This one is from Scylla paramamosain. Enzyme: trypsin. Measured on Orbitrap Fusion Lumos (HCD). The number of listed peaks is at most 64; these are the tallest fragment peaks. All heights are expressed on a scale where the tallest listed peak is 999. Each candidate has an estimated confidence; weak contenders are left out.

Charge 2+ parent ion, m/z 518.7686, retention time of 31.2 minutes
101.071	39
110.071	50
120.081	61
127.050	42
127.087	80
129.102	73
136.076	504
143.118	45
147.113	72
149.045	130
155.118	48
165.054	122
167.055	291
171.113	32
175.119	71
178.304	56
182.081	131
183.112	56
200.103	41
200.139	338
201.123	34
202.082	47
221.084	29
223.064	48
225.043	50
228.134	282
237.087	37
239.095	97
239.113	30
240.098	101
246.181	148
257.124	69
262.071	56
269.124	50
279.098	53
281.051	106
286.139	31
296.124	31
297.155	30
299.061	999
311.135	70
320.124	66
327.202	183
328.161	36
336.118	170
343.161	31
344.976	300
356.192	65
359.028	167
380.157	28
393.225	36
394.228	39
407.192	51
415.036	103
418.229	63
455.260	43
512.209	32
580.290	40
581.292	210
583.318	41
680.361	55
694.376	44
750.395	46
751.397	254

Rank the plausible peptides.
1) GDLGIYGDVK | 0.99

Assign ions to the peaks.
  129.102 y1-H2O
  136.076 immonium Y
  147.113 y1
  246.181 y2
  286.139 b3
  336.118 int YGD
  343.161 b4
  418.229 y4
  581.292 y5
  694.376 y6
  751.397 y7

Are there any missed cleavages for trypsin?
None were missed.